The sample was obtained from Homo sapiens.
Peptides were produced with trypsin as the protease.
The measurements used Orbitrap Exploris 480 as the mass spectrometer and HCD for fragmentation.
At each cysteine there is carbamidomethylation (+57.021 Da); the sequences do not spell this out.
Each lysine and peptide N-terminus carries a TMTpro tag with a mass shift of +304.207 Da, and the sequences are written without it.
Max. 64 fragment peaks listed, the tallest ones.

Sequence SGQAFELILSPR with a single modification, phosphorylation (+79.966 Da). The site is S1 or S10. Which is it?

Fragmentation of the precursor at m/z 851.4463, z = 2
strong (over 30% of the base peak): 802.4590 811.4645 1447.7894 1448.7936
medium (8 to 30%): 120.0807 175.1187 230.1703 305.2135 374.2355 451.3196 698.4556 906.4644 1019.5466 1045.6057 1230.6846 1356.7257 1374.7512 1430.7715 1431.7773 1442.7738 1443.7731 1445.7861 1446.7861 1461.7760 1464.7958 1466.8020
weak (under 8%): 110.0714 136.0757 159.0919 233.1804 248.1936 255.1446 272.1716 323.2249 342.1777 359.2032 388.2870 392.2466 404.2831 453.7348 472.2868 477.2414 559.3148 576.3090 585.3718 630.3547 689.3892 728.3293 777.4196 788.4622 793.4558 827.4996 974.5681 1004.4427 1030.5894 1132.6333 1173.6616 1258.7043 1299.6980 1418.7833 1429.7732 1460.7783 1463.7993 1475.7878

Placement on S1 fits y6 at 698.4556, y9 at 1045.6057 and y11 at 1230.6846; placement on S10 does not. Position of the modification: S1. Written out: S(ph)GQAFELILSPR.

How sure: 99%
Peak identities:
ion	m/z
y1 +R	175.1187
y2 +P	272.1716
y3 +S	359.2032
y4 +L	472.2868
y5 +I	585.3718
y6 +L	698.4556
y7 +E	827.4996
y8 +F	974.5681
y9 +A	1045.6057
y10 +Q	1173.6616
y11 +G	1230.6846
b4	728.3293
b6 +FE	1004.4427
y2-NH3	255.1446
y3-NH3	342.1777
b3-H3PO4	559.3148
b4-H3PO4	630.3547
b5-H3PO4	777.4196
b6-H3PO4	906.4644
b7-H3PO4	1019.5466
b8-H3PO4	1132.6333
precursor-H3PO4^2	802.4590
F immonium	120.0807
whole tag	305.2135